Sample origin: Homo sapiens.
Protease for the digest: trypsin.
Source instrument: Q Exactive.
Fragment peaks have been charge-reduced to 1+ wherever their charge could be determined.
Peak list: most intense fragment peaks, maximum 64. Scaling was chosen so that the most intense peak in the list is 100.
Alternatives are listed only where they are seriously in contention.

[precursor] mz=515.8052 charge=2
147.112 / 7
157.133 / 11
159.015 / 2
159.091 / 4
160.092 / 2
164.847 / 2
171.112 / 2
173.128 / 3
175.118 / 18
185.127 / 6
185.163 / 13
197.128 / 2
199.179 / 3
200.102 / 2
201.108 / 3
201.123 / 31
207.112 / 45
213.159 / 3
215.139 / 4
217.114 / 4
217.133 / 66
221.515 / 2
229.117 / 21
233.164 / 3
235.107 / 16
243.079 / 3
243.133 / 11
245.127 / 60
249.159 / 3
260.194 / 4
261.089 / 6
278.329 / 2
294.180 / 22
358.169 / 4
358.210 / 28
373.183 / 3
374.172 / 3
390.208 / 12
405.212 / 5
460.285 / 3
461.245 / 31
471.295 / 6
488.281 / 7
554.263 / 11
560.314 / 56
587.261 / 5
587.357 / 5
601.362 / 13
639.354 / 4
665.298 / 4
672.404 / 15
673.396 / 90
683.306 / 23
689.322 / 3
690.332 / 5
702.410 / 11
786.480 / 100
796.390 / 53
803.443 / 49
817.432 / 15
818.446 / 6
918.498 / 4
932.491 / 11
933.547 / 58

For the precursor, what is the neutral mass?
From (m/z − 1.00728) × 2 we get 1029.596 Da.

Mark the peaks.
175.12 y1+ +R | 390.21 y3+ +SQ | 461.25 y4+ +A | 560.31 y5+ +V | 673.40 y6+ +L | 786.48 y7+ +L | 933.55 y8+ +F | 245.13 b2+ +PF | 358.21 b3+ +L | 471.30 b4+ +L | 373.18 y3-NH3+ | 217.13 a2+ | 171.11 internal VA | 185.16 internal LV-CO | 213.16 internal LV

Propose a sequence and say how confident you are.
PFLLVASQR
Conf.: very strong, 99%
Lower-ranked matches: none

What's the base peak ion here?
m/z 786.480 represents y7+, namely the last 7 residues (LLVASQR), charge 1+.

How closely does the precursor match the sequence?
That is an error of -1.2 ppm, since the calculated m/z is 515.8058.

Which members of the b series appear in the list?
b2, b3 and b4.